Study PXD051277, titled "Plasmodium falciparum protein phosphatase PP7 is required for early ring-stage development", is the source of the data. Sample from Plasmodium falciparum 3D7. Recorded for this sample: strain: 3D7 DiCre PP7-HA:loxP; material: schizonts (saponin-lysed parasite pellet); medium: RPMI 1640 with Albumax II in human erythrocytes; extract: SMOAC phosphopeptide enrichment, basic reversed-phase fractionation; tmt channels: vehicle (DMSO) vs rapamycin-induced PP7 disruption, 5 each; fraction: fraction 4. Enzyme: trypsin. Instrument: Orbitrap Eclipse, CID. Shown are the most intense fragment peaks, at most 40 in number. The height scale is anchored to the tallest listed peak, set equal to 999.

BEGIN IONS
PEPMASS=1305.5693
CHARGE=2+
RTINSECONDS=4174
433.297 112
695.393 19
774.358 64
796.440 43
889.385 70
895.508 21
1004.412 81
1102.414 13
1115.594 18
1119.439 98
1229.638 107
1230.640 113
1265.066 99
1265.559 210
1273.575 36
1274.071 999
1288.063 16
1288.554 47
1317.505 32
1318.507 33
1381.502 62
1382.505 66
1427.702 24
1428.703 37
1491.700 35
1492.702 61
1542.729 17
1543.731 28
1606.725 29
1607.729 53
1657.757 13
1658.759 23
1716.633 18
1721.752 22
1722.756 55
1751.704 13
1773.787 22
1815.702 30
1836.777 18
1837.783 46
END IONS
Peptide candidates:
#1 [+229.1629]-NNSNDDDDM[+15.9949]DNGYVTFDGK[+229.1629] | very high
Mass error: +0.4 ppm
Backbone bonds with an ion: 10 of 18
Protein: Translocon component PTEX150 (PF3D7_1436300, Q8ILA1)
Location: 938-956
Interpreted peaks:
1230.640  y9 13C
433.297  y2
1229.638  y9
1119.439  b8
1004.412  b7
889.385  b6
1382.505  b10 13C
774.358  b5
1381.502  b10
1492.702  y11 13C
1607.729  y12 13C
796.440  y5
1428.703  y11-CH4SO 13C
1273.575  p-CH4SO++
1491.700  y11
1318.507  b10-CH4SO 13C
1317.505  b10-CH4SO
1606.725  y12
1543.731  y12-CH4SO 13C
1427.702  y11-CH4SO
1658.759  y13-CH4SO 13C
1721.752  y13
895.508  y6
695.393  y4
1836.777  y14
1115.594  y8
1542.729  y12-CH4SO
1102.414  b8-NH3
1657.757  y13-CH4SO